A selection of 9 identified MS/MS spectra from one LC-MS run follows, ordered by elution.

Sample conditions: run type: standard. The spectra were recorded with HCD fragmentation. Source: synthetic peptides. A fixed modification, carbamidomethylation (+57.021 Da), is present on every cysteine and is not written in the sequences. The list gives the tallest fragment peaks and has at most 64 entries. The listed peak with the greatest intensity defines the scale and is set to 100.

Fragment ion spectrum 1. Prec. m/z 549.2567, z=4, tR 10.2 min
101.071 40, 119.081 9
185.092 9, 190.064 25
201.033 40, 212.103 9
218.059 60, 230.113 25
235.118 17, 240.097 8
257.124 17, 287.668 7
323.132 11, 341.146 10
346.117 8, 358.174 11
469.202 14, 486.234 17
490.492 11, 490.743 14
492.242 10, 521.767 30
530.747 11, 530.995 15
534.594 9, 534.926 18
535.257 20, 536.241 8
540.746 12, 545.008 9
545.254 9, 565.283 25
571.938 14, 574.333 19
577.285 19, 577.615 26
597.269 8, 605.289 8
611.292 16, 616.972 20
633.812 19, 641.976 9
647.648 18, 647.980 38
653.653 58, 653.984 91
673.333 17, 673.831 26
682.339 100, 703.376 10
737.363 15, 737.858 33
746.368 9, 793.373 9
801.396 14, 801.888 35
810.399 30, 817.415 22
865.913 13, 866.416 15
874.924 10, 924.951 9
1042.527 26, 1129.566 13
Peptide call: GCQTQQQPHSPQNESRPSK
P(correct): 0.99
Mods: only the fixed ones | Precursor mass error: -0.2 ppm
Peak identities: 101.071 is Q immonium; 185.092 is internal-SP; 190.064 is a2; 212.103 is internal-QT-H2O; 218.059 is b2; 230.113 is internal-QT; 235.118 is internal-PH; 257.124 is internal-QQ; 287.668 is y5++; 346.117 is b3; 358.174 is internal-QTQ; 469.202 is internal-PQNE; 486.234 is internal-QTQQ; 521.767 is y9++; 565.283 is y10++; 574.333 is y5; 616.972 is y16+++; 633.812 is y11++; 673.333 is y12-H2O++; 673.831 is y12-NH3++; 682.339 is y12++; 703.376 is y6; 737.363 is y13-H2O++; 737.858 is y13-NH3++; 746.368 is y13++; 801.396 is y14-H2O++; 801.888 is y14-NH3++; 810.399 is y14++; 817.415 is y7; 865.913 is y15-NH3++; 866.416 is y15-NH3++ isotope; 924.951 is y16++; 1042.527 is y9; 1129.566 is y10

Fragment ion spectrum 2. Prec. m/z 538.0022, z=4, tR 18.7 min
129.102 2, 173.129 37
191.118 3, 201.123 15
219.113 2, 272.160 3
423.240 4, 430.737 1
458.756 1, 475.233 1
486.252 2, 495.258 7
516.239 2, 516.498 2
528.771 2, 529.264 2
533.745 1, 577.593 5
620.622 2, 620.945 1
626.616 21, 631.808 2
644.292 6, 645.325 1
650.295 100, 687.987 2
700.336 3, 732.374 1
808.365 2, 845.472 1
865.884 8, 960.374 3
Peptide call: SLAFDSEHSADEKEKPCAK
P(correct): 0.99
Mods: only the fixed ones | Precursor mass error: +0.2 ppm
Peak identities: 129.102 is y1-H2O; 173.129 is a2; 191.118 is internal-AF-CO; 201.123 is b2; 219.113 is internal-AF; 272.160 is b3; 430.737 is y7++; 475.233 is y4; 486.252 is y8-H2O++; 495.258 is y8++; 533.745 is prec-NH3++++; 577.593 is y15+++; 626.616 is y16+++; 631.808 is y11++; 650.295 is y17+++; 687.987 is y18+++; 700.336 is y12++; 732.374 is y6; 808.365 is y14++; 865.884 is y15++

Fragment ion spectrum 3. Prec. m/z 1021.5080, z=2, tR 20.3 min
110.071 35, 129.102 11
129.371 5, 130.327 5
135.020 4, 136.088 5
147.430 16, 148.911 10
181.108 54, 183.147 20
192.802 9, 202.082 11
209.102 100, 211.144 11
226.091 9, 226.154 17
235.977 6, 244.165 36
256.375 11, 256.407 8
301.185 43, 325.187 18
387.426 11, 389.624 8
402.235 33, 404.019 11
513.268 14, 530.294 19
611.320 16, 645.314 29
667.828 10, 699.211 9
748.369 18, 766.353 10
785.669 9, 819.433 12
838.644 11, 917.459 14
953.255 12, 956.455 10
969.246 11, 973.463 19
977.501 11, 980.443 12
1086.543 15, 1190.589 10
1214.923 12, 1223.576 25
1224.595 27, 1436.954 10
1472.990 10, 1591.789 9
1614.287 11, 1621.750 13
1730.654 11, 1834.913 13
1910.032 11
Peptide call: HAPINSAQHLDNVDQTGPK
P(correct): 0.90
Mods: none | Precursor mass error: +1.8 ppm
Peak identities: 110.071 is H immonium; 129.102 is y1-H2O; 181.108 is a2; 183.147 is internal-PI-CO; 202.082 is internal-NS; 209.102 is b2; 211.144 is internal-PI; 226.154 is y2-H2O; 244.165 is y2; 301.185 is y3; 325.187 is internal-PIN; 402.235 is y4; 513.268 is y5-NH3; 530.294 is y5; 645.314 is y6; 667.828 is y12-NH3++; 917.459 is y17++; 956.455 is b9; 973.463 is y9; 1086.543 is y10

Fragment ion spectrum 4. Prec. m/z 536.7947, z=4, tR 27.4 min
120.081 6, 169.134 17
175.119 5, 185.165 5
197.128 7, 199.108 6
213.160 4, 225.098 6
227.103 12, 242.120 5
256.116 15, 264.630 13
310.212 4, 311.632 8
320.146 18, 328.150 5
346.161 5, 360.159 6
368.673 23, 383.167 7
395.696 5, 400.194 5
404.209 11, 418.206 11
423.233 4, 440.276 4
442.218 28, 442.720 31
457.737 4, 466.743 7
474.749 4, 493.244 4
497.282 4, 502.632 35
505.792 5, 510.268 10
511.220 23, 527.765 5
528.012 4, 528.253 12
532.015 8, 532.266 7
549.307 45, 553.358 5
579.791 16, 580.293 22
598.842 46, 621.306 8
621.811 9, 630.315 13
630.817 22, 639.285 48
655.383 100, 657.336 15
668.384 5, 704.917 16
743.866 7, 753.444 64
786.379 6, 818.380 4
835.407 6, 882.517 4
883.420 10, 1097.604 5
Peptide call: SHSAQQPVLVSQTLDIHKR
P(correct): 0.99
Mods: none | Precursor mass error: -0.0 ppm
Peak identities: 169.134 is internal-PV-CO; 175.119 is y1; 185.165 is internal-VL-CO; 197.128 is internal-PV; 213.160 is internal-VL; 225.098 is b2; 256.116 is b5++; 310.212 is internal-PVL; 311.632 is b6-NH3++; 320.146 is b6++; 360.159 is b7-NH3++; 368.673 is b7++; 383.167 is b4; 418.206 is b8++; 440.276 is y3; 474.749 is b9++; 497.282 is y8-NH3++; 502.632 is y13+++; 505.792 is y8++; 549.307 is y9++; 553.358 is y4; 598.842 is y10++; 639.285 is b6; 655.383 is y11++; 668.384 is y5; 704.917 is y12++; 753.444 is y13++; 818.380 is b8-NH3; 835.407 is b8; 882.517 is y7; 1097.604 is y9
Likely co-fragmented peptide: KRPTSTSSSPETPEFSTFR (4+), giving 423.233 is y3; 510.268 is y4; 657.336 is y5; 786.379 is y6

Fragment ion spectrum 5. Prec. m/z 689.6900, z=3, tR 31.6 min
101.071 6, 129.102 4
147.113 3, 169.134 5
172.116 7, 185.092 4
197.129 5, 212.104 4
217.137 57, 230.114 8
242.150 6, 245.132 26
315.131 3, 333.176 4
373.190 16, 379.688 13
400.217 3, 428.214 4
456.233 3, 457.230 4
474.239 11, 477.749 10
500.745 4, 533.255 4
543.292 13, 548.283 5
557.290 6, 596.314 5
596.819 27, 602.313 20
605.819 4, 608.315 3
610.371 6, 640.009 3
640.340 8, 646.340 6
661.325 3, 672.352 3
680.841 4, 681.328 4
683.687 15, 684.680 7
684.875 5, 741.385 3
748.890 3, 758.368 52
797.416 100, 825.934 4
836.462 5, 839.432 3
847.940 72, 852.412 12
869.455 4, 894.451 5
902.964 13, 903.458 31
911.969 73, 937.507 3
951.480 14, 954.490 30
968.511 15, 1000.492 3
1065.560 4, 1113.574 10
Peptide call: MLQTPESRGLPVPQAEGEK
P(correct): 0.99
Mods: none | Precursor mass error: +0.7 ppm
Peak identities: 101.071 is Q immonium; 129.102 is y1-H2O; 147.113 is y1; 169.134 is internal-PV-CO; 197.129 is internal-PV; 212.104 is internal-QT-H2O; 217.137 is a2; 230.114 is internal-QT; 242.150 is internal-LQ; 245.132 is b2; 333.176 is y3; 373.190 is b3; 379.688 is y7++; 456.233 is b4-H2O; 474.239 is b4; 477.749 is y9++; 500.745 is b9++; 533.255 is y5; 548.283 is b10-H2O++; 557.290 is b10++; 605.819 is b11++; 608.315 is y17+++; 640.340 is internal-PESRGL; 646.340 is b12-H2O++; 683.687 is prec-H2O+++; 748.890 is y14++; 758.368 is y7; 797.416 is y15++; 839.432 is y8-H2O; 847.940 is y16++; 902.964 is y17-H2O++; 903.458 is y17-NH3++; 911.969 is y17++; 954.490 is y9; 968.511 is y18++; 1000.492 is b9; 1113.574 is b10

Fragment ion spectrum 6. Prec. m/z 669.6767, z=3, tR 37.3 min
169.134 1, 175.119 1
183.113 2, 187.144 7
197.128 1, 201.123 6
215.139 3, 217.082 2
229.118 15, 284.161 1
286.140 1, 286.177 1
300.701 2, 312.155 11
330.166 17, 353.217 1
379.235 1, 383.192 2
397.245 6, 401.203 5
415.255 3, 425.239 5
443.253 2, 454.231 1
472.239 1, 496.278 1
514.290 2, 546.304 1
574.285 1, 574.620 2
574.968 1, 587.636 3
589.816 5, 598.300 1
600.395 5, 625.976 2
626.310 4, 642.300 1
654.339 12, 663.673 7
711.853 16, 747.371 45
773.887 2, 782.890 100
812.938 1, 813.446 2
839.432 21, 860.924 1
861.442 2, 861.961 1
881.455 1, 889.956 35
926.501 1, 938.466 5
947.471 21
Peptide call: IDTIAADESFTGADLGVRR
P(correct): 0.99
Mods: none | Precursor mass error: +0.7 ppm
Peak identities: 175.119 is y1; 187.144 is internal-TI-CO; 197.128 is internal-TI-H2O; 201.123 is a2; 215.139 is internal-TI; 217.082 is internal-DT; 229.118 is b2; 286.140 is internal-DLG; 286.177 is internal-TIA; 300.701 is y5++; 312.155 is b3-H2O; 330.166 is b3; 401.203 is internal-DTIA; 415.255 is a4; 425.239 is b4-H2O; 443.253 is b4; 496.278 is b5-H2O; 514.290 is b5; 546.304 is y10++; 589.816 is y11++; 600.395 is y5; 654.339 is y12++; 663.673 is prec-H2O+++; 711.853 is y13++; 747.371 is y14++; 773.887 is y15-H2O++; 782.890 is y15++; 839.432 is y16++; 889.956 is y17++; 938.466 is y18-H2O++; 947.471 is y18++

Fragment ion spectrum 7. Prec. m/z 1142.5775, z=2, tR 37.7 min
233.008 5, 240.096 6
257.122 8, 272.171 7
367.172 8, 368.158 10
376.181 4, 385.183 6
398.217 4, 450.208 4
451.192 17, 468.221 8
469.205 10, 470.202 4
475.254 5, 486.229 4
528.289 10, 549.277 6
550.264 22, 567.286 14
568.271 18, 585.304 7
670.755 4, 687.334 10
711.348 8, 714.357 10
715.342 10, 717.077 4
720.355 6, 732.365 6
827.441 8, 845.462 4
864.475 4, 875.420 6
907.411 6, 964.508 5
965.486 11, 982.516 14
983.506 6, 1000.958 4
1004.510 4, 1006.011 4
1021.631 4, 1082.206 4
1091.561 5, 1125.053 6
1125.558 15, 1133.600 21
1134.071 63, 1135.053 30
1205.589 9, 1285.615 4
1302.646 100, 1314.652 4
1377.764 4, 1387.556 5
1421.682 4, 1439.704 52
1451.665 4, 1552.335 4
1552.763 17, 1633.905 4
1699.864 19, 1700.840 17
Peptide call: QQQTVFIHPNSSLFEQQPR
P(correct): 0.99
Mods: none | Precursor mass error: +0.4 ppm
Peak identities: 240.096 is b2-NH3; 257.122 is b2; 272.171 is y2; 367.172 is b3-H2O; 368.158 is b3-NH3; 385.183 is b3; 398.217 is internal-FIH; 468.221 is b4-H2O; 469.205 is b4-NH3; 486.229 is b4; 528.289 is y4; 567.286 is b5-H2O; 568.271 is b5-NH3; 585.304 is b5; 711.348 is y12-H2O++; 714.357 is b6-H2O; 715.342 is b6-NH3; 720.355 is y12++; 732.365 is b6; 827.441 is b7-H2O; 845.462 is b7; 964.508 is b8-H2O; 965.486 is b8-NH3; 982.516 is b8; 1004.510 is y8; 1006.011 is y17-NH3++; 1091.561 is y9; 1134.071 is prec-NH3++; 1205.589 is y10; 1285.615 is y11-NH3; 1302.646 is y11; 1421.682 is y12-H2O; 1439.704 is y12; 1552.763 is y13; 1699.864 is y14

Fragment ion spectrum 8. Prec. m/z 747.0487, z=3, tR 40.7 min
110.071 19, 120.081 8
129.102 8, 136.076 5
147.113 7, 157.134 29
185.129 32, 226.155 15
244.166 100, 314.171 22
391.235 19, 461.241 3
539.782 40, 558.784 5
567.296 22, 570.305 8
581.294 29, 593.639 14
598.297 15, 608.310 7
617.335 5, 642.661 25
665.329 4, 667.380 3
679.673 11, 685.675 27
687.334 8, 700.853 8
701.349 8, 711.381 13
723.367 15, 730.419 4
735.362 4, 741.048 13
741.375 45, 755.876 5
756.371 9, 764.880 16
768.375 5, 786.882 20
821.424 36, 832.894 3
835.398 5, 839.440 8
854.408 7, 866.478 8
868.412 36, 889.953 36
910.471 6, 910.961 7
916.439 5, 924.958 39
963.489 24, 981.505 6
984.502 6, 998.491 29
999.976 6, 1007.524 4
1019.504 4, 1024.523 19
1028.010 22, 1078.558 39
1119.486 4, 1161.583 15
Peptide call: ALEFHLQANHPDAQYLFPK
P(correct): 0.99
Mods: none | Precursor mass error: +0.9 ppm
Peak identities: 110.071 is H immonium; 120.081 is F immonium; 129.102 is y1-H2O; 136.076 is Y immonium; 147.113 is y1; 157.134 is a2; 185.129 is b2; 226.155 is y2-H2O; 244.166 is y2; 314.171 is b3; 391.235 is y3; 461.241 is b4; 539.782 is y9++; 570.305 is a5; 581.294 is b10++; 598.297 is b5; 608.310 is y10++; 642.661 is y16+++; 665.329 is y11++; 667.380 is y5; 685.675 is y17+++; 687.334 is b12++; 700.853 is y12++; 701.349 is y12++ isotope; 711.381 is b6; 723.367 is y18+++; 741.048 is prec-H2O+++; 741.375 is prec-NH3+++; 755.876 is y13-H2O++; 756.371 is y13-NH3++; 764.880 is y13++; 786.882 is b14++; 821.424 is y14++; 839.440 is b7; 866.478 is y7; 868.412 is b15++; 889.953 is y15++; 910.471 is b8; 916.439 is b16-NH3++; 924.958 is b16++; 963.489 is y16++; 981.505 is y8; 998.491 is b17++; 1019.504 is y17-NH3++; 1024.523 is b9; 1028.010 is y17++; 1078.558 is y9; 1161.583 is b10

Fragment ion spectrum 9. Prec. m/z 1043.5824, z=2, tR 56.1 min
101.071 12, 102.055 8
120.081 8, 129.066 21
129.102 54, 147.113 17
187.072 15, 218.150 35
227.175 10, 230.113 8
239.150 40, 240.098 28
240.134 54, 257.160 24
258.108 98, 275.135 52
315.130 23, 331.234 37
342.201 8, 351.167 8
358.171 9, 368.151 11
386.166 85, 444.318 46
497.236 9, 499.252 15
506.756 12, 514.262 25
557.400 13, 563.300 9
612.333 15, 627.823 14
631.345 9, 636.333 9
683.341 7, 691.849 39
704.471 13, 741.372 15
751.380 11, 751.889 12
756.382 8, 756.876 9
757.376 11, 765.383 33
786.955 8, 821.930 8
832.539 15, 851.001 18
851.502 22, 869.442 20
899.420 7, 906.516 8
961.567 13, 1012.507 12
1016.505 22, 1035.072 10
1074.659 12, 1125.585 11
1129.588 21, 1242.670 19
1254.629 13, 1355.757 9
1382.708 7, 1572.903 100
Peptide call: AGEQKPSSNLLEQFILLAK
P(correct): 0.99
Mods: none | Precursor mass error: +1.6 ppm
Peak identities: 101.071 is a2; 102.055 is E immonium; 120.081 is F immonium; 129.066 is b2; 129.102 is y1-H2O; 147.113 is y1; 187.072 is internal-GE; 218.150 is y2; 227.175 is internal-LL; 230.113 is a3; 240.098 is b3-H2O; 257.160 is internal-QK; 258.108 is b3; 315.130 is internal-GEQ; 331.234 is y3; 358.171 is a4; 368.151 is b4-H2O; 386.166 is b4; 444.318 is y4; 497.236 is b5-NH3; 499.252 is internal-PSSNL; 506.756 is b10++; 514.262 is b5; 557.400 is y5; 563.300 is b11++; 612.333 is internal-PSSNLL; 627.823 is b12++; 683.341 is b13-NH3++; 691.849 is b13++; 704.471 is y6; 756.382 is b14-H2O++; 756.876 is b14-NH3++; 757.376 is b14-NH3++ isotope; 765.383 is b14++; 786.955 is y14++; 821.930 is b15++; 832.539 is y7; 851.001 is y15++; 851.502 is y15++ isotope; 899.420 is b9; 906.516 is y16-NH3++; 961.567 is y8; 1012.507 is b10; 1035.072 is prec-NH3++; 1074.659 is y9; 1125.585 is b11; 1254.629 is b12; 1382.708 is b13; 1572.903 is y14